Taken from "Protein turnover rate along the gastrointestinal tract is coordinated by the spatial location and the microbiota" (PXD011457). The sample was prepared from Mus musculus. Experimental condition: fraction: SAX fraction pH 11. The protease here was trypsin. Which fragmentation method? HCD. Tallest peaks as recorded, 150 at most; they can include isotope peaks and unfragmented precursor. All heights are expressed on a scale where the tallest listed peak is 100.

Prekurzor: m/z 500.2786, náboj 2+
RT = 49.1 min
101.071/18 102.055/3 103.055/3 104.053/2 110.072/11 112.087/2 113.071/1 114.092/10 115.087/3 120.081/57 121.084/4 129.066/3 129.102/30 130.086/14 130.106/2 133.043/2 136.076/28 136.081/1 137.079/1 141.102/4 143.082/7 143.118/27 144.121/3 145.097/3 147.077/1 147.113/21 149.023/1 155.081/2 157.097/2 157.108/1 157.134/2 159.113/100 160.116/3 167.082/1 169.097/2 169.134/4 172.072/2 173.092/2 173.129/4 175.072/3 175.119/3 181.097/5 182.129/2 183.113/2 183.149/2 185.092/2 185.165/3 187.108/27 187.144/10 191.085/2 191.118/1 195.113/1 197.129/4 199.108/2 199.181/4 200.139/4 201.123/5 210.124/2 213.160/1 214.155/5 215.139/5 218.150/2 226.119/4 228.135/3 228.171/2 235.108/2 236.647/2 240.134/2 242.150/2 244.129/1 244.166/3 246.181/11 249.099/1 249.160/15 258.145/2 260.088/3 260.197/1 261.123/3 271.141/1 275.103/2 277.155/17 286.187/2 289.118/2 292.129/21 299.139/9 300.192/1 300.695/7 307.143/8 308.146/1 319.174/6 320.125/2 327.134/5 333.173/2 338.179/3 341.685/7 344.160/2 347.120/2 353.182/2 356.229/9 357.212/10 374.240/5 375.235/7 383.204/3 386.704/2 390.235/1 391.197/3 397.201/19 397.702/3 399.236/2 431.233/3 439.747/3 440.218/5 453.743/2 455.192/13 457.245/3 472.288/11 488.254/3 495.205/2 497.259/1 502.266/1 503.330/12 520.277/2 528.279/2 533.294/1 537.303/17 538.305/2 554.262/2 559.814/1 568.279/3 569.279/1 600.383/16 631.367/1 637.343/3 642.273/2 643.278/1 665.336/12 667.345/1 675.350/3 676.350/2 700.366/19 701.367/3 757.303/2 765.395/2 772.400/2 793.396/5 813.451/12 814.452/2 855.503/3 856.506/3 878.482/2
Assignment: SVIYYQVK
Probability: 0.99
Calculated mass: 998.5437 Da; Precursor mass error: -1.0 ppm; Matched intensity: 41%; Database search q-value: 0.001; Organism: Mus musculus; Neutral mass: 998.543 Da; Residues whose order the peaks leave open: S1-V2
Annotated peaks: a2 at 159.113, y1-18 at 129.102, Imm-Y at 136.076, b2 at 187.108, y1 at 147.113, y5 at 700.366, Imm-Q at 101.071, y4 at 537.303, y1-17 at 130.086, internal YYQ at 455.192, y6 at 813.451, y2 at 246.181, y3-17 at 357.212, y3-18 at 356.229, y3 at 374.240, internal IYY at 440.218, internal YQV at 391.197, internal IYYQ at 568.279, y5 isotope at 701.367, a2 isotope at 160.116, y2-18 at 228.171, b2-18 at 169.097, y4 isotope at 538.305, internal YYQV at 554.262, y1-18 isotope at 130.106, y4-17 at 520.277, y6 isotope at 814.452, internal IYYQ isotope at 569.279, Imm-Y isotope at 137.079, b3 at 300.192
Apparently also in the isolation window: IEREHQISSGDFPSLRK (4+), giving b3 at 399.236, y4 at 503.330, b4 at 528.279, y5 at 600.383, b5 at 665.336, b6 at 793.396